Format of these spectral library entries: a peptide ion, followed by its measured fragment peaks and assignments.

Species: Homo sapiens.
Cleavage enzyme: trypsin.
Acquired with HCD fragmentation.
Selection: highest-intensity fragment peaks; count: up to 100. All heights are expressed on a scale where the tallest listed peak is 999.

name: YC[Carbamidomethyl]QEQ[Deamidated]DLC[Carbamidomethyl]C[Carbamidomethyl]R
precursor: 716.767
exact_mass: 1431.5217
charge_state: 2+
# ProductMz,RA,assignment
101.072,153,Q immonium
121.179,78,
124.856,79,
133.044,116,C(cam) immonium
136.076,876,Y immonium
181.097,999,
198.073,82,
229.267,81,
289.096,115,C[Carbamidomethyl]Q internal
296.105,142,a2
307.073,95,
324.101,638,b2
335.149,154,y2
351.668,85,
495.180,501,y3
498.952,77,
546.219,284,y8-H2O++
602.942,92,
608.263,453,y4
626.735,292,
635.226,92,
637.343,93,
714.651,104,
723.290,305,y5
724.275,147,
852.339,582,y6
853.329,109,
981.372,457,y7
1091.422,169,y8-H2O
1092.397,361,y8-NH3
1109.442,723,y8
1363.715,94,
$$$$
Reliability: 99%

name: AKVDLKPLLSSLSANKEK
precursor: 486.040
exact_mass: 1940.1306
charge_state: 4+
# ProductMz,RA,assignment
102.055,115,E immonium
110.072,43,
120.081,90,
129.102,999,y1-H2O
130.086,52,y1-NH3
133.128,37,
136.076,242,
137.116,128,
143.118,42,
145.061,83,
147.113,47,y1
155.127,60,
169.133,20,
173.056,234,
173.128,52,
183.113,46,b2-NH3
183.149,101,
185.128,33,
185.165,20,
199.181,177,
200.139,121,b2
201.124,73,
211.144,100,
215.103,38,
226.118,44,
227.176,62,
242.186,55,
244.092,185,
250.201,22,
251.151,45,
254.149,18,
256.166,18,
258.146,20,y2-H2O
281.197,20,b3-H2O
291.236,40,
299.207,51,b3
310.141,19,
315.166,22,
324.227,40,PLL internal
328.188,19,VDL internal
338.684,51,y6++
343.162,80,
364.235,53,
376.196,57,
400.800,36,
404.320,22,
411.260,17,PLLS internal
414.238,81,b4
415.235,36,
416.579,40,
427.304,76,
429.584,94,y12+++
456.245,20,
456.315,131,
465.323,118,
468.287,44,
472.276,49,y13+++
478.312,61,
482.258,21,y9++
484.277,19,
499.319,21,a5
502.295,22,
517.405,122,
518.294,97,y4
527.320,101,b5
538.799,63,y10++
548.321,17,y15+++
569.336,19,
581.669,53,
583.306,37,
587.300,49,
589.330,127,y5
591.331,37,
615.328,22,
624.357,47,
630.489,200,
634.859,18,y12-H2O++
643.870,171,y12++
659.343,20,y6-NH3
666.415,48,
670.349,19,
671.343,40,
673.364,47,
674.349,47,
676.362,280,y6
700.401,18,
708.425,17,
729.554,125,
745.400,179,
754.382,17,
786.450,19,
789.438,53,y7
790.451,20,
800.594,202,
858.473,46,y8-H2O
876.469,45,y8
877.484,17,
963.508,81,y9
1076.579,17,
1077.592,35,
$$$$
Reliability: 99%

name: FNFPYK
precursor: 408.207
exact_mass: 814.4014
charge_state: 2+
# ProductMz,RA,assignment
120.081,999,F immonium
122.081,17,
129.102,98,y1-H2O
130.086,104,y1-NH3
136.076,59,Y immonium
147.113,134,y1
160.966,12,
162.698,10,
165.102,12,
175.120,13,
203.080,14,
217.080,19,
217.098,209,
217.134,36,FP-CO internal
228.066,16,
233.129,181,PY-CO internal
234.124,24,a2
245.092,141,b2-NH3
245.128,61,FP internal
250.986,23,
261.123,81,PY internal
262.118,197,b2
279.135,16,
292.166,19,y2-H2O
309.953,17,
310.177,166,y2
314.150,30,
342.144,23,
348.962,17,
350.983,24,
364.166,65,
372.926,21,
390.938,56,
536.287,27,y4-H2O
554.299,150,y4
651.312,160,y5-NH3
668.341,95,y5
829.984,22,
$$$$
Reliability: 95%

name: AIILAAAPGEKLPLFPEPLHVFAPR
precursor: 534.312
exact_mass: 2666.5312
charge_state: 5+
# ProductMz,RA,assignment
103.054,76,
110.071,172,H immonium
115.087,55,AA-CO internal
120.081,999,F immonium
129.102,124,
143.081,94,AA internal
155.081,39,PG internal
157.133,633,a2
183.149,188,LP-CO internal
185.128,406,b2
199.107,193,PE-CO internal
199.180,221,II-CO internal
211.143,214,LP internal
214.118,53,AAA internal
221.083,45,
225.042,37,
227.102,239,PE internal
227.175,152,II internal
237.134,34,HV internal
239.094,97,
240.094,37,
253.189,39,
255.144,53,y2-NH3
256.165,149,LAA internal
272.170,55,y2
284.123,93,PGE internal
287.652,43,
298.211,298,b3
299.060,84,
299.210,80,
311.680,35,
324.155,41,PEP internal
324.225,39,LPL internal
327.201,156,LAAA internal
341.254,40,
343.208,75,y3
348.202,53,PLH internal
354.226,49,
358.211,76,PLF internal
363.705,263,y6++
369.249,168,ILAA internal
388.216,198,y10+++
395.264,38,
398.240,51,
411.294,86,b4
412.218,172,PGEK internal
420.245,37,y7++
427.759,92,
428.255,63,
437.239,76,y11+++
440.286,223,
441.757,42,
447.271,33,PLHV internal
457.235,33,
459.766,31,
468.773,669,y8++
471.783,35,
482.332,113,b5
490.276,341,y4
507.291,111,
508.280,31,
511.323,82,
511.788,65,
512.038,61,
512.283,49,
524.289,120,y9-H2O++
525.302,161,PGEKL internal
553.370,169,b6
563.811,67,
574.295,65,PEPLH internal
581.820,717,y10++
584.832,46,
589.344,281,y5
622.353,59,PGEKLP internal
624.407,49,b7
650.032,33,
655.353,197,y11++
672.367,39,
673.364,51,PEPLHV internal
682.048,191,y18+++
682.382,268,y18+++ 13C
706.061,32,
707.443,34,
726.402,248,y6
735.437,153,
738.414,58,
753.088,43,y21+++
760.422,168,y13++
806.478,52,
817.463,43,
839.491,63,y7
840.483,35,
851.488,31,
877.509,40,
882.503,141,
936.538,435,y8
948.543,61,
1065.582,50,y9
1148.693,65,b12
1162.634,199,y10
$$$$
Reliability: 99%

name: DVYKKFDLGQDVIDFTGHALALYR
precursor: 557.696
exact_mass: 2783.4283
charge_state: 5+
# ProductMz,RA,assignment
101.071,30,Q immonium
110.072,149,H immonium
120.081,318,F immonium
127.087,21,
129.102,100,
130.065,32,
136.076,251,Y immonium
142.086,24,
167.093,36,GH-CO internal
169.061,21,
169.097,25,
175.119,110,y1
185.128,23,AL internal
186.088,46,GQ internal
187.108,547,a2
195.088,51,GH internal
199.181,32,
201.124,72,DL-CO internal
209.104,25,HA internal
215.103,210,b2
221.129,29,
227.176,31,
229.118,103,DL internal
235.108,197,FD-CO internal
244.094,23,QD internal
263.103,79,FD internal
266.125,35,GHA internal
284.088,31,
292.166,49,YK internal
296.136,52,TGH internal
301.115,44,GQD internal
321.155,37,y2-NH3
338.182,73,y2
367.172,21,TGHA internal
378.168,39,b3
414.197,36,DLGQ internal
415.206,31,
422.245,175,y7++
433.240,47,
449.233,30,
450.756,119,y8++
451.263,121,y3
460.908,45,
490.765,24,
491.269,28,
492.273,38,y9-H2O++
501.280,268,y9++
522.304,200,y4
530.230,41,
539.766,21,
542.295,83,
548.278,81,
565.808,34,y10-H2O++
574.815,359,y10++
583.815,28,
588.805,26,b10-H2O++
589.301,26,b10-NH3++
589.799,29,b10-NH3++ 13C
597.811,176,b10++
601.273,21,
614.315,23,
619.333,26,
623.324,126,y11-H2O++
629.266,44,
632.327,854,y11++
634.342,27,
635.389,231,y5
646.321,32,b11-H2O++
646.813,82,b11-NH3++
655.325,999,b11++
679.867,28,y12-H2O++
680.370,41,y12-H2O++ 13C
682.355,38,
688.869,365,y12++
690.865,119,
695.851,36,b12-H2O++
704.861,142,b12++
706.426,399,y6
742.350,53,
781.425,24,b6
795.436,25,
796.427,25,
804.382,46,
813.393,23,
819.416,25,
843.483,117,y7
852.467,27,
896.448,48,b7
900.505,207,y8
903.464,27,
926.480,34,
932.487,56,
980.516,35,
1001.554,120,y9
1009.535,32,b8
1031.559,70,
1033.539,21,
1067.554,20,
1095.551,69,
1194.612,73,b10
$$$$
Reliability: 99%